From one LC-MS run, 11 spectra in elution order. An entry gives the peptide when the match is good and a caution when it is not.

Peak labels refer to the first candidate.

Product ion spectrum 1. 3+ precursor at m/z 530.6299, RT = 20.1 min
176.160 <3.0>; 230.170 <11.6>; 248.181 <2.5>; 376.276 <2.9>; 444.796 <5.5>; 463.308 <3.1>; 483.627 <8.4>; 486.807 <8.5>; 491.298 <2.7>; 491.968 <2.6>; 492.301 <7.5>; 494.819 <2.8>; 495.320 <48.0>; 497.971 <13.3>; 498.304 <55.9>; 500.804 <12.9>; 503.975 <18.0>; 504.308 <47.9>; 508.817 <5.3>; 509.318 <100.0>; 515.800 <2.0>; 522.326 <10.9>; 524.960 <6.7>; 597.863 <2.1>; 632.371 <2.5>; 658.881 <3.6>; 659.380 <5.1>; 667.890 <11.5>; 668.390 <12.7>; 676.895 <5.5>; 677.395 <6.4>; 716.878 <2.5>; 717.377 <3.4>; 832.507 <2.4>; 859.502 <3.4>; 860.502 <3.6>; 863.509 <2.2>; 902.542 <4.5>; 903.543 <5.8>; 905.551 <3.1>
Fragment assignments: prec-H3PO4 3+ (497.97) | whole tag (230.17) | prec-NH3 3+ (524.96) | y(1) (376.28)
Candidates:
1. [TMT6plex]-S[Phospho]TEK[TMT6plex]TEK[TMT6plex] | 40%
2. [TMT6plex]-ST[Phospho]EK[TMT6plex]TEK[TMT6plex] | 10%
3. [TMT6plex]-STEK[TMT6plex]T[Phospho]EK[TMT6plex] | 5%
4. another sequence or form | 45%
The fragments leave the site open.

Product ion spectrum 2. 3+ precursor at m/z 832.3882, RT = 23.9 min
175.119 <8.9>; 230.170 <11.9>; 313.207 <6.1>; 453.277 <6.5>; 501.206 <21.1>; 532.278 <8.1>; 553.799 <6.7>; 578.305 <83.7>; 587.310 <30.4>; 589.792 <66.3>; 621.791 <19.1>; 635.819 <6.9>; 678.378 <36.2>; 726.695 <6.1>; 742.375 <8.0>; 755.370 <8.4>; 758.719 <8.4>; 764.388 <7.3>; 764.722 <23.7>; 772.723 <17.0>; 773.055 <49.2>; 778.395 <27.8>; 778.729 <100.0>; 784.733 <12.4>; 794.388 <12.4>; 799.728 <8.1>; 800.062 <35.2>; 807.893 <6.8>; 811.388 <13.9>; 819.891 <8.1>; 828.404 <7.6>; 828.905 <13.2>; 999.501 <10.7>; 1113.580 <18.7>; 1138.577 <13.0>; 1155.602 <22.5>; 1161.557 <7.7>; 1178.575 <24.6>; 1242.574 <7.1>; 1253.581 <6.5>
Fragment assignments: y(11)-H3PO4 2+ (578.31) | b(4)-CH4SO (678.38) | b(8)-CH4SO (1178.58) | y(11)-H3PO4 (1155.60) | int(DNRD) (501.21) | b(8) 2+ (621.79) | y(15)-H3PO4 2+ 13C (828.91) | whole tag (230.17) | y(1) (175.12) | prec-H3PO4 3+ (799.73) | b(4) (742.38) | y(15)-H3PO4 2+ (828.40) | b(8) (1242.57) | y(12)-H3PO4 2+ (635.82) | y(11) (1253.58)
Candidates:
1. [TMT6plex]-M[Oxidation]LHDNRDDPAAPRQSGS[Phospho]FR | 30%
2. [TMT6plex]-M[Oxidation]LHDNRDDPAAPRQS[Phospho]GSFR | 30%
3. another sequence or form | 40%
The fragments leave the site open.

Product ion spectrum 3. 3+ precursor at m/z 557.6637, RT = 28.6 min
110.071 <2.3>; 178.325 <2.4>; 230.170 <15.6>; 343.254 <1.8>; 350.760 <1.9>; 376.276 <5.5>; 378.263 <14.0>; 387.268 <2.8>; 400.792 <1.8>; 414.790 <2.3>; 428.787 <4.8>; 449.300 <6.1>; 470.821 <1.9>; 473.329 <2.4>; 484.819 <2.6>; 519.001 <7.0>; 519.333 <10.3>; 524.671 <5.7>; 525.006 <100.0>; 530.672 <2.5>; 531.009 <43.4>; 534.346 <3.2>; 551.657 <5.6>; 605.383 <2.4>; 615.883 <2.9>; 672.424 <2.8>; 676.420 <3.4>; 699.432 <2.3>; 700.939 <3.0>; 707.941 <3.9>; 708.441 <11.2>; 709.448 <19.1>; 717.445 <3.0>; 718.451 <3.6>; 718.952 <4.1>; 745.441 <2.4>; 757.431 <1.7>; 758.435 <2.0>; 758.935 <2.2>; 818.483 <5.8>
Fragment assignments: prec-H3PO4 3+ (525.01) | whole tag (230.17) | b(4)-H3PO4 2+ (449.30) | prec-H2O 3+ (551.66) | y(1) (376.28) | y(5) (676.42) | y(3) (534.35) | y(8)-H3PO4 2+ (615.88) | b(5)-H3PO4 2+ (484.82) | y(6)-H3PO4 (745.44) | y(4) (605.38) | b(3) 2+ (414.79) | b(2) 2+ (350.76) | b(1) (343.25)
Candidates:
1. [TMT6plex]-IK[TMT6plex]QS[Phospho]AAGTK[TMT6plex] | 99%
Matched intensity: 48%
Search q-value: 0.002
Protein: ATP-dependent 6-phosphofructokinase, muscle type (Pfkm, P47857)
Taxon: Mus musculus
Order taken from the database: G7-T8

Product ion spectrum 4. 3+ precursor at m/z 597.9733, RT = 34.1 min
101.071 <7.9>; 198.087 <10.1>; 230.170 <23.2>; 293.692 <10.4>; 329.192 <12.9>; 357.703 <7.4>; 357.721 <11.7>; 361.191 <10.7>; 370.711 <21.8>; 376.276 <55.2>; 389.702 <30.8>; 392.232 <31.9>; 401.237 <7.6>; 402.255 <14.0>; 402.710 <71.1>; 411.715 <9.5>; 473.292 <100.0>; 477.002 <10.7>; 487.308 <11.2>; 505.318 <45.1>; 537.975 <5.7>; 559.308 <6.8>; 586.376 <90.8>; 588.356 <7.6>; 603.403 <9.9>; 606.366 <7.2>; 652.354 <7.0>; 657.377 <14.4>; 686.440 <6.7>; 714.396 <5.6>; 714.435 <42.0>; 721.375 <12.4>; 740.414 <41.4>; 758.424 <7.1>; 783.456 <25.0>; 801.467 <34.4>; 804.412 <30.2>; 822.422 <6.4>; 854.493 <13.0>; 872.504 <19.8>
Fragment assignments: b(3) (473.29) | b(4) (586.38) | y(1) (376.28) | y(2) (505.32) | b(5) (714.44) | b(6) (801.47) | b(6)-H2O (783.46) | whole tag (230.17) | b(7) (872.50) | b(2) (402.26) | b(7)-H2O (854.49) | y(4)-H3PO4 (721.38) | y(2)-H2O (487.31) | y(4)-H3PO4 2+ (361.19) | y(5)-H3PO4 2+ (411.72) | imm(Q) (101.07) | y(3)-CH4SO (588.36) | y(3) (652.35) | a(5) (686.44) | y(5)-H3PO4 (822.42)
Candidates:
1. [TMT6plex]-TAALQSATS[Phospho]M[Oxidation]EK[TMT6plex] | 98%
Matched intensity: 60%
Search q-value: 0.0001
Protein: Dystrophin (Dmd, P11531)
Taxon: Mus musculus
Order taken from the database: T1-A2, T8-S9

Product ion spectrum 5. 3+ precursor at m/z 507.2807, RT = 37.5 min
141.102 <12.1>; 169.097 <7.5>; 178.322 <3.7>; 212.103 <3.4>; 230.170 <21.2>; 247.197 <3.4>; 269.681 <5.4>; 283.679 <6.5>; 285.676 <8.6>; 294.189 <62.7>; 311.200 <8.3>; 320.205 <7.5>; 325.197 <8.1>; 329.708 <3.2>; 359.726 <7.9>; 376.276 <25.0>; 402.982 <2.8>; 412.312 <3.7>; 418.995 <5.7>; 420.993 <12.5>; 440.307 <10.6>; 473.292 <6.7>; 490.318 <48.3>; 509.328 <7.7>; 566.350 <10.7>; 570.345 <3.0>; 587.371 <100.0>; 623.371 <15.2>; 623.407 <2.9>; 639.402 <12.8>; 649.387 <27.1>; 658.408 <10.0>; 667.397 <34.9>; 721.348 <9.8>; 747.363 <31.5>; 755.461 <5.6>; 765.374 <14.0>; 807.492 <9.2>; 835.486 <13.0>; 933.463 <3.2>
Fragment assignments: y(3) (587.37) | y(3) 2+ (294.19) | y(2) (490.32) | b(5)-H3PO4 (667.40) | b(5)-H2O (747.36) | y(1) (376.28) | whole tag (230.17) | b(5) (765.37) | b(7)-H3PO4 (835.49) | int(PA-CO) (141.10) | b(4)-H3PO4 (566.35) | b(2) (440.31) | y(4) (658.41) | y(3)-NH3 2+ (285.68) | b(3)-H3PO4 (509.33) | int(PA) (169.10) | y(2)-NH3 (473.29) | y(5) (755.46) | a(2) (412.31) | int(PN) (212.10) | y(4) 2+ (329.71) | b(7) (933.46) | y(3)-NH3 (570.35)
Candidates:
1. [TMT6plex]-PLS[Phospho]GTPAPNK[TMT6plex] | 99%
Matched intensity: 75%
Protein: Myozenin-1 (Myoz1, Q9JK37)
Taxon: Mus musculus
Order taken from the database: P1-L2, S3-T5

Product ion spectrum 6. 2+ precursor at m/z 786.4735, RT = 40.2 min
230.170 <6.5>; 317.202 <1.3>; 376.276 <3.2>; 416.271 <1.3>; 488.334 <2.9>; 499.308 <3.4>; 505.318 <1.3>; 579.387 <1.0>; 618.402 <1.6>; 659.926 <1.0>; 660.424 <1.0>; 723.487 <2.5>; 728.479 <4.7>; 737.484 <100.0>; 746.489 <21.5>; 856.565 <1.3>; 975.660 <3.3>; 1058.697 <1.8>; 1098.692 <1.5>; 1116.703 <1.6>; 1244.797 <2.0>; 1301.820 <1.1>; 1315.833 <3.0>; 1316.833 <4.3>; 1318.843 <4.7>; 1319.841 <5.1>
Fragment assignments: prec-H3PO4 2+ (737.48) | whole tag (230.17) | b(3)-H3PO4 (499.31) | y(4) (975.66) | y(1) (376.28) | y(4) 2+ (488.33) | y(5)-H3PO4 (1058.70) | y(3) (618.40) | b(6)-H3PO4 (1098.69) | b(2) (416.27) | b(4)-H3PO4 (856.57) | y(2) (505.32) | b(1) (317.20) | y(6)-H3PO4 2+ (579.39)
Candidates:
1. [TMT6plex]-SVT[Phospho]K[TMT6plex]LEK[TMT6plex] | 99%
Matched intensity: 71%
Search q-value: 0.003
Protein: Tropomyosin alpha-1 chain (Tpm1, P58771)
Taxon: Mus musculus
Order taken from the database: none

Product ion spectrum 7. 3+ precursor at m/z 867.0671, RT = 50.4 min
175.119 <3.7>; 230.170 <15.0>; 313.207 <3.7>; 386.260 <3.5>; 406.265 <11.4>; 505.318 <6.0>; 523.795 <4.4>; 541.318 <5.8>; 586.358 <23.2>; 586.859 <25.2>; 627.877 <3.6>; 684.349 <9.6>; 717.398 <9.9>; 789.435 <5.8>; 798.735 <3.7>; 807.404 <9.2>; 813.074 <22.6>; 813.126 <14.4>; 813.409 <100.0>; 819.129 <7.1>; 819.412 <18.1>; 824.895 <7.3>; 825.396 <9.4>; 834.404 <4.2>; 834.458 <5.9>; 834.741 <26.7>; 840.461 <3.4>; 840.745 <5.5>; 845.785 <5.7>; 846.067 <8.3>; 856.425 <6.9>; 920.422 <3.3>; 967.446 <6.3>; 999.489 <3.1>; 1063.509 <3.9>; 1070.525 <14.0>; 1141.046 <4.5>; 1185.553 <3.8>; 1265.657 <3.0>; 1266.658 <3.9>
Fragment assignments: whole tag (230.17) | y(10) (1070.53) | y(15)-H3PO4 2+ 13C (825.40) | y(15)-H3PO4 2+ (824.90) | b(5)-CH4SO (789.44) | prec-H3PO4 3+ (834.40) | y(11) (1185.55) | y(1) (175.12) | y(9) (999.49)
Candidates:
1. [TMT6plex]-M[Oxidation]FISETRHS[Phospho]DAGEYTFVAGR | 55%
2. [TMT6plex]-M[Oxidation]FISET[Phospho]RHSDAGEYTFVAGR | 25%
3. [TMT6plex]-M[Oxidation]FIS[Phospho]ETRHSDAGEYTFVAGR | 10%
The fragments leave the site open.
Protein: Titin (Ttn, A2ASS6)
Taxon: Mus musculus

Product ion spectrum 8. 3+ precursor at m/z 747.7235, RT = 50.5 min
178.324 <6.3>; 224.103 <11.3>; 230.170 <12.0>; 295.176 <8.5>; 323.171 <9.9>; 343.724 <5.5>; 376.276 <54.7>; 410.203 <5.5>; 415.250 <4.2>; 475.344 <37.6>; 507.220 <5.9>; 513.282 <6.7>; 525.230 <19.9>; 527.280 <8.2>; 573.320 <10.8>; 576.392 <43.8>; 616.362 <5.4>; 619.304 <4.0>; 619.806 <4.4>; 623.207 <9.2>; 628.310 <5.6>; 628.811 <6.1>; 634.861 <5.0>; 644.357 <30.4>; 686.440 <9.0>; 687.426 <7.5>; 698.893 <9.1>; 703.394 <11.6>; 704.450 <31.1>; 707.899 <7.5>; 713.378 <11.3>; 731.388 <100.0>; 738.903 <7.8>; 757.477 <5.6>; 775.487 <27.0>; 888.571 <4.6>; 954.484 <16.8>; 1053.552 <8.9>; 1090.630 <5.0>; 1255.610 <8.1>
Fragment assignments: b(6) (731.39) | y(1) (376.28) | y(3) (576.39) | y(2) (475.34) | y(4) (704.45) | b(5) (644.36) | y(5) (775.49) | b(9)-H3PO4 (954.48) | whole tag (230.17) | a(6) (703.39) | b(6)-H2O (713.38) | b(4) (573.32) | int(PGS[Phospho]VSD) (623.21) | y(4)-H2O (686.44) | b(10)-H3PO4 (1053.55) | b(12)-H3PO4 (1255.61) | y(4)-NH3 (687.43) | y(5)-H2O (757.48) | y(4)-H2O 2+ (343.72) | a(5) (616.36) | y(8) (1090.63) | y(6) (888.57) | b(2) (415.25)
Candidates:
1. [TMT6plex]-GQGTASPGS[Phospho]VSDLAQTVK[TMT6plex] | 95%
Matched intensity: 78%
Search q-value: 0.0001
Protein: Adenylate cyclase type 9 (Adcy9, P51830)
Taxon: Mus musculus
Order taken from the database: G1-Q2, G3-T4, P7-V10, S11-D12

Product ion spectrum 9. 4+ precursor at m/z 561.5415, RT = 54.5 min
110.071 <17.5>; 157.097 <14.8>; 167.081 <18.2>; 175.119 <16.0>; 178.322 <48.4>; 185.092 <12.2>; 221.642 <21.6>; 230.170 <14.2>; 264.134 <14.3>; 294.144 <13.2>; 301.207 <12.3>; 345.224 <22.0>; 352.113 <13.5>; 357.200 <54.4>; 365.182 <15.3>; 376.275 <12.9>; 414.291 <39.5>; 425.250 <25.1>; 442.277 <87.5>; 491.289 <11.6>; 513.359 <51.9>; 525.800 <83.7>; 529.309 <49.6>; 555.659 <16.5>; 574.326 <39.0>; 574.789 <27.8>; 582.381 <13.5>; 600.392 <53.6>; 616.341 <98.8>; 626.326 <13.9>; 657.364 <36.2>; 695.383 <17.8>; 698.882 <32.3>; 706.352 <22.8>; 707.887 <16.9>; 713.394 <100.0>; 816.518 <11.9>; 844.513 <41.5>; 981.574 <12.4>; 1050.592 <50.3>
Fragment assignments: y(7) (713.39) | y(6) (616.34) | y(4) (442.28) | b(8)-H3PO4 2+ (525.80) | y(7) 2+ (357.20) | b(4) (600.39) | b(3) (513.36) | b(8)-H3PO4 (1050.59) | y(5) (529.31) | b(6) (844.51) | b(2) (414.29) | b(9)-H3PO4 2+ (574.33) | b(8) 2+ (574.79) | y(4)-NH3 (425.25) | b(11)-H2O 2+ (706.35) | y(3) (345.22) | y(4) 2+ (221.64) | int(SP-H2O) (167.08) | y(7)-H2O (695.38) | imm(H) (110.07) | y(1) (175.12) | int(SP-CO) (157.10) | whole tag (230.17) | b(4)-H2O (582.38) | b(7) (981.57) | b(1) (301.21) | int(SP) (185.09) | a(6) (816.52) | b(7) 2+ (491.29)
Candidates:
1. [TMT6plex]-AIVSPFHS[Phospho]PPSTPSSPGIR | 98%
Matched intensity: 82%
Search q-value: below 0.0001
Protein: CapZ-interacting protein (Rcsd1, Q3UZA1)
Taxon: Mus musculus
Order taken from the database: P5-F6, P9-T12, G17-I18

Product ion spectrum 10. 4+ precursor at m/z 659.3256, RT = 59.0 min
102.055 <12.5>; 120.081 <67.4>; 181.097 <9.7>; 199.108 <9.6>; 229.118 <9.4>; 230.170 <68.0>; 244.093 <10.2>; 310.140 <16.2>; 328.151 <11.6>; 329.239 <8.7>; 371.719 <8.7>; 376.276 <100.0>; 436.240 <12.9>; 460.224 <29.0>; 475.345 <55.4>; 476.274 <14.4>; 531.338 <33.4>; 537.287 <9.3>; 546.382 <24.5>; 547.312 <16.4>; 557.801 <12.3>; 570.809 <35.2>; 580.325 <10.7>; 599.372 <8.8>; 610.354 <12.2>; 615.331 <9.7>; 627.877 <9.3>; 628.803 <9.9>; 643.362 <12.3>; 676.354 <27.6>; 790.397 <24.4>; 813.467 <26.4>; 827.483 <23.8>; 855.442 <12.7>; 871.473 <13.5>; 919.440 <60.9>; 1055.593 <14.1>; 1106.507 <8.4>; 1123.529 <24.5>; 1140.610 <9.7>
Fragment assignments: y(1) (376.28) | whole tag (230.17) | imm(F) (120.08) | b(6) (919.44) | y(2) (475.35) | b(4) (676.35) | b(8) (1123.53) | y(3) (546.38) | b(5) (790.40) | b(3) (547.31) | int(PTE-H2O) (310.14) | b(2) (476.27) | b(6)-CH4SO (855.44) | imm(E) (102.06) | int(PTE) (328.15) | int(EN) (244.09) | y(9) 2+ (628.80) | int(PT-H2O) (181.10) | int(PT) (199.11) | b(1) (329.24) | b(8)-NH3 (1106.51)
Candidates:
1. [TMT6plex]-VM[Oxidation]AENEFGVGVPTETS[Phospho]DAVK[TMT6plex] | 45%
2. [TMT6plex]-VM[Oxidation]AENEFGVGVPTET[Phospho]SDAVK[TMT6plex] | 30%
3. [TMT6plex]-VM[Oxidation]AENEFGVGVPT[Phospho]ETSDAVK[TMT6plex] | 20%
The fragments leave the site open.
Protein: Titin (Ttn, A2ASS6)
Taxon: Mus musculus

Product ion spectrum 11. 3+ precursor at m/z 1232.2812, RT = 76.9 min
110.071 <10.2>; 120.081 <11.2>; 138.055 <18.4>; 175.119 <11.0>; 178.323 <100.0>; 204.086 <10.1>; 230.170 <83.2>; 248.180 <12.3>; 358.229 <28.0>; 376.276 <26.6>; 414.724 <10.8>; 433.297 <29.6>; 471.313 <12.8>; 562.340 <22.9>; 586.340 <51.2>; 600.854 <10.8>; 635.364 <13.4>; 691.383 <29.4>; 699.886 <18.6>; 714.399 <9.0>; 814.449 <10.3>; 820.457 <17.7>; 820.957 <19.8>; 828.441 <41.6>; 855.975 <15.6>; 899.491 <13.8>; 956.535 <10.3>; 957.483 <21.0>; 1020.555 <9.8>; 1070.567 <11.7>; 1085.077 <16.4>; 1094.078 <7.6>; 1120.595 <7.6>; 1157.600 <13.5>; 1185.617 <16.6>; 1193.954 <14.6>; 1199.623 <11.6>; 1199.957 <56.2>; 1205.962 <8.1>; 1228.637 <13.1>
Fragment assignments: whole tag (230.17) | b(3) (586.34) | y(5) (828.44) | y(2) (433.30) | y(4) (691.38) | b(1) (358.23) | y(1) (376.28) | y(3) (562.34) | y(6) (957.48) | b(10)-H3PO4 2+ 13C (820.96) | b(8)-H3PO4 2+ (699.89) | b(10)-H3PO4 2+ (820.46) | b(15)-H3PO4 2+ (1085.08) | b(11)-H3PO4 2+ (855.98) | b(12)-H3PO4 2+ (899.49) | y(8) (1157.60) | b(7)-H3PO4 2+ (635.36) | y(9) (1228.64) | b(2) (471.31) | y(7) (1070.57) | prec-H3PO4 3+ (1199.62) | y(5) 2+ (414.72) | b(6) 2+ (600.85) | imm(H) (110.07) | b(14)-H3PO4 2+ (1020.56) | b(4) (714.40) | b(16)-H3PO4 2+ (1120.60)
Candidates:
1. [TMT6plex]-QIDQEK[TMT6plex]S[Phospho]ELQASLEEAEASLEHEEGK[TMT6plex] | 99%
Matched intensity: 67%
Protein: Myosin-4 (Myh4, Q5SX39)
Taxon: Mus musculus
Order taken from the database: E5-K6, S7-E17

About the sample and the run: Origin (species): Mus musculus. Conditions of this sample: strain: C57BL/6J; material: quadriceps muscle; extract: TiO2 phosphopeptide enrichment (acetyl-lysine flow-through); sex: male; mixed groups: young, aged, aged + Corylin, pooled reference. Proteins were digested with trypsin. Data were collected on Orbitrap Fusion Lumos.